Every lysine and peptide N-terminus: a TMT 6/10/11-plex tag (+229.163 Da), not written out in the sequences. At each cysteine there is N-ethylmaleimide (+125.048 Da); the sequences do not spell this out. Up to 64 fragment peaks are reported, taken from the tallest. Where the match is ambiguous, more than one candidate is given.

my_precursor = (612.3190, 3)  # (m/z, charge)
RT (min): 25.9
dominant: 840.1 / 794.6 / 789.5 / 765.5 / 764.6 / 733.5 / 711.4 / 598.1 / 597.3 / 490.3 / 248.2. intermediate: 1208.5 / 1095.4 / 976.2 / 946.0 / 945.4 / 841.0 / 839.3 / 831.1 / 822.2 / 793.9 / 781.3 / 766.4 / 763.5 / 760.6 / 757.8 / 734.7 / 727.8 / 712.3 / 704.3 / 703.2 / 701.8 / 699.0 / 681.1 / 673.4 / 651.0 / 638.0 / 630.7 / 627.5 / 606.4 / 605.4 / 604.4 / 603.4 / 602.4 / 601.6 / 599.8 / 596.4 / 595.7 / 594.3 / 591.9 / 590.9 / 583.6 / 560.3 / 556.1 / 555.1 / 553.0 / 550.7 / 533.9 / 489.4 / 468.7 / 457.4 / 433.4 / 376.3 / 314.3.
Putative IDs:
* MGYNACTLHGGK (0.90)
Modifications: only the fixed ones; Chemical formula: C74[13C]8H129N19[15N]2O22S2; Monoisotopic mass: 1833.9272 Da; Precursor error: +4.4 ppm; Intensity explained: 15%; Backbone bonds with an ion: 5 of 11; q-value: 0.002
Ions assigned:
y(4)^2	314.3
y(1)	376.3
y(2)	433.4
y(3)	490.3
precursor-H2O^3	606.4
y(4)	627.5
b(9)^2	673.4
b(10)^2	701.8
b(7)	1095.4
b(8)	1208.5

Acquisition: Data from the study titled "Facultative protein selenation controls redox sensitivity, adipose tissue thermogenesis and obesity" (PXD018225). The sample was taken from Mus musculus. The proteins had been digested by trypsin. MS2 spectra: CID, acquired on LTQ Orbitrap Velos. MS2 resolution: low (0.5 m/z tolerance).